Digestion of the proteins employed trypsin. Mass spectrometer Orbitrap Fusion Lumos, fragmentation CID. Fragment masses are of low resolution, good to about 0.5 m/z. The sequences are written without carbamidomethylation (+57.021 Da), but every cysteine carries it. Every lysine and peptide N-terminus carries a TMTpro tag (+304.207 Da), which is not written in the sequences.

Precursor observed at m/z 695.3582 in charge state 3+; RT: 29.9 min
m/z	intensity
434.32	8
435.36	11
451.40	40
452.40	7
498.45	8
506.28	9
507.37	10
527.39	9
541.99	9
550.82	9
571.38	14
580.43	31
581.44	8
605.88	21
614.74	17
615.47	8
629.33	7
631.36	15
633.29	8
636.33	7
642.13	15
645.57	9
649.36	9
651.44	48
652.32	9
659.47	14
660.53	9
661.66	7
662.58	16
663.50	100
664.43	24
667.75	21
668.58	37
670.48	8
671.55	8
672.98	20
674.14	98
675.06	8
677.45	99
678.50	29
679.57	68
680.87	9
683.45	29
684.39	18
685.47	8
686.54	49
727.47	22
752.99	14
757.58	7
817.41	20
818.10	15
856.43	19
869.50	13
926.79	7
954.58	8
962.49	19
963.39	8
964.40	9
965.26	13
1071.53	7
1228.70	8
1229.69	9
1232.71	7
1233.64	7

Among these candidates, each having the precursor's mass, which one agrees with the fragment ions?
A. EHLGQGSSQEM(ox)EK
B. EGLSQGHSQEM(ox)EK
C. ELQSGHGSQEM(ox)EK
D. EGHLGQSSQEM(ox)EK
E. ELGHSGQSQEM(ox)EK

EHLGQGSSQEM(ox)EK, choice A. How many b and y ions does each candidate match? 19 for A, 14 for B, 16 for C, 14 for D and 13 for E.

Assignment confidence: very strong
Peak labels:
- b(1)+, 434.32
- b(5)++, 435.36
- y(1)+, 451.40
- y(1)+ M+1, 452.40
- b(7)-H2O++, 498.45
- b(7)++, 507.37
- b(8)-H2O++, 541.99
- b(8)++, 550.82
- b(2)+, 571.38
- y(2)+, 580.43
- y(2)+ M+1, 581.44
- b(9)-H2O++, 605.88
- b(9)++, 614.74
- y(9)-H2O++, 663.50
- b(10)-H2O++, 670.48
- b(10)++, 679.57
- y(3)+, 727.47
- b(11)++, 752.99
- y(11)++, 757.58
- y(4)+, 856.43
- b(5)+, 869.50
- y(6)+, 1071.53
- b(9)+, 1228.70